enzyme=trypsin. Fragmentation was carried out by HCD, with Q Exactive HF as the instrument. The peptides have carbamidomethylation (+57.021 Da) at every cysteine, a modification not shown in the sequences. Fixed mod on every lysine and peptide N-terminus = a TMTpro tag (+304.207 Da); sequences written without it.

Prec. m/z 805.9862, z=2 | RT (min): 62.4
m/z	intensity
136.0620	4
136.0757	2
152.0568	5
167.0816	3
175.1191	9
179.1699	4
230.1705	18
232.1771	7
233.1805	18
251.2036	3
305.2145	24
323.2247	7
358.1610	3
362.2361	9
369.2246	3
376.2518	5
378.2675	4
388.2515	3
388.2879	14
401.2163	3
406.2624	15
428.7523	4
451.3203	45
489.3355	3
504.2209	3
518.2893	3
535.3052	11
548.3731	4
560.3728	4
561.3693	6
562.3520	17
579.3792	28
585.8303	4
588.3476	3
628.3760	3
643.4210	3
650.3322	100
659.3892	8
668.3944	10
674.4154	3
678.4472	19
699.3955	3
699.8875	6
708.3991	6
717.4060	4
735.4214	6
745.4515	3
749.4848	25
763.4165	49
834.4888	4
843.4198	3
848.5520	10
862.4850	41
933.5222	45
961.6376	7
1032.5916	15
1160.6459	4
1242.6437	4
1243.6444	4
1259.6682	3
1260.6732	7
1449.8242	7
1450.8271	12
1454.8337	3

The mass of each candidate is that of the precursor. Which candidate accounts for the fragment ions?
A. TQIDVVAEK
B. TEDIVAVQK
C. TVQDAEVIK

Answer: B

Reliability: 0.99
Fragment assignments: 451.3203 y1 +K, 579.3792 y2 +Q, 678.4472 y3 +V, 749.4848 y4 +A, 848.5520 y5 +V, 961.6376 y6 +I, 406.2624 b1 +T, 535.3052 b2 +E, 650.3322 b3 +D, 763.4165 b4 +I, 862.4850 b5 +V, 933.5222 b6 +A, 1032.5916 b7 +V, 1160.6459 b8 +Q, 561.3693 y2-H2O, 562.3520 y2-NH3, 378.2675 a1, 735.4214 a4, 834.4888 a5, 358.1610 int EDI, 305.2145 intact tag